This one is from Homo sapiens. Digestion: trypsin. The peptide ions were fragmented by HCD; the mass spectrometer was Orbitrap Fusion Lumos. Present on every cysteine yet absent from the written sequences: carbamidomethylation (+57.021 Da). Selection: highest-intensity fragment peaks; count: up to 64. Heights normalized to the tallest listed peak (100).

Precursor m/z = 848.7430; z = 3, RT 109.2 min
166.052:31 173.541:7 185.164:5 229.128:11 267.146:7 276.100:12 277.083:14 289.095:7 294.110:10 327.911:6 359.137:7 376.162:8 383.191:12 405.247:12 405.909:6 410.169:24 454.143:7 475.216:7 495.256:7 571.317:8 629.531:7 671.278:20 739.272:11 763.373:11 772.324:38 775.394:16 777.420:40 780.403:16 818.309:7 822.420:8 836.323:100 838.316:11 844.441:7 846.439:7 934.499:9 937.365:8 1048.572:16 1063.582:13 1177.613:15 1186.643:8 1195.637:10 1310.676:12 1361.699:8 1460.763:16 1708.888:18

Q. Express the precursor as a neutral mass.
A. M = (m/z − 1.00728) × 3 = 2543.207 Da.

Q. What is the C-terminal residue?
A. M, that is, methionine.

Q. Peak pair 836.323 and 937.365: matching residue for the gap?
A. With a residue mass of 101.048, threonine (T) matches the gap of 101.042.

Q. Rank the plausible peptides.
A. FFDIQLGIKDPSVFTPPSTCQM[+15.9949]
Reliability: 0.99

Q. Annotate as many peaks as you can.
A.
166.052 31 y1
173.541 7 n/a
185.164 5 n/a
229.128 11 n/a
267.146 7 a2
276.100 12 y2-18
277.083 14 y2-17
289.095 7 internal CQ
294.110 10 y2
327.911 6 n/a
359.137 7 n/a
376.162 8 n/a
383.191 12 internal TPPS
405.247 12 n/a
405.909 6 n/a
410.169 24 b3
454.143 7 y3
475.216 7 n/a
495.256 7 n/a
571.317 8 n/a
629.531 7 n/a
671.278 20 internal PPSTCQ
739.272 11 y6
763.373 11 n/a
772.324 38 y7-64
775.394 16 n/a
777.420 40 n/a
780.403 16 n/a
818.309 7 y7-18
822.420 8 n/a
836.323 100 y7
838.316 11 n/a
844.441 7 n/a
846.439 7 b15-17(2+)
934.499 9 b8
937.365 8 y8
1048.572 16 n/a
1063.582 13 n/a
1177.613 15 b10
1186.643 8 n/a
1195.637 10 n/a
1310.676 12 n/a
1361.699 8 b12
1460.763 16 b13
1708.888 18 b15

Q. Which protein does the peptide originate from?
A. Mammalian ependymin-related protein 1 (EPDR1, Q9UM22), residues 191 to 212.

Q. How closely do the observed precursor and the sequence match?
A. The calculated value is m/z 848.7432, and the resulting error is -0.2 ppm.

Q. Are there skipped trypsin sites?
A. Yes, 1; the enzyme did not cut after K9.

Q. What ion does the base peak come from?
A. mz=836.323; ion=y7; description=the last 7 residues (PPSTCQM), charge 1+